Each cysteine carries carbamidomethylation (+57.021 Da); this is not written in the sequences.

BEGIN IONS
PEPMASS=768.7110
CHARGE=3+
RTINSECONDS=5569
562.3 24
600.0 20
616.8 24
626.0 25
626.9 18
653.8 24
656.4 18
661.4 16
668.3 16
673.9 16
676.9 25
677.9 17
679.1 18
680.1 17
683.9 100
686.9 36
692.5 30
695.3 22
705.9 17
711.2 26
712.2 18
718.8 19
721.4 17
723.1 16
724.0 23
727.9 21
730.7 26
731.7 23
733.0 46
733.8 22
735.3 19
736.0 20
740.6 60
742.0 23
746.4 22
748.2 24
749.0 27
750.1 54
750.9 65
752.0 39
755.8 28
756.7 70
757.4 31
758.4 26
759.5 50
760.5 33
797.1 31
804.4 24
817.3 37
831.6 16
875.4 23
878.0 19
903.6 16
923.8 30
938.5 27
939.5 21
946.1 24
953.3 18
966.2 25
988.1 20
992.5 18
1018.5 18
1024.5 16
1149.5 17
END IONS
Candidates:
1. NGELANLLIDPEFAQEIM[Oxidation]DR 90%
Theoretical neutral mass: 2303.1104 Da
Precursor mass error: +0.4 ppm
Share of listed intensity explained: 17%
Bond coverage: 5 of 19
Residues the ladder does not order: N1-L4, A5-L7, D10-Q15, I17-R20
Ion assignments:
679.1  y(5)+
683.9  y(11)++
695.3  b(7)-NH3+
740.6  y(12)++ or b(14)-H2O++
797.1  y(13)++
878.0  b(16)++
938.5  b(9)+
946.1  y(16)++

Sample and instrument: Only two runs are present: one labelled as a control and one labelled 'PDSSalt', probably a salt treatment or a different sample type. The digest was prepared with trypsin. Ion dissociation was performed by CID. The fragment scans are low resolution (about ±0.5 m/z).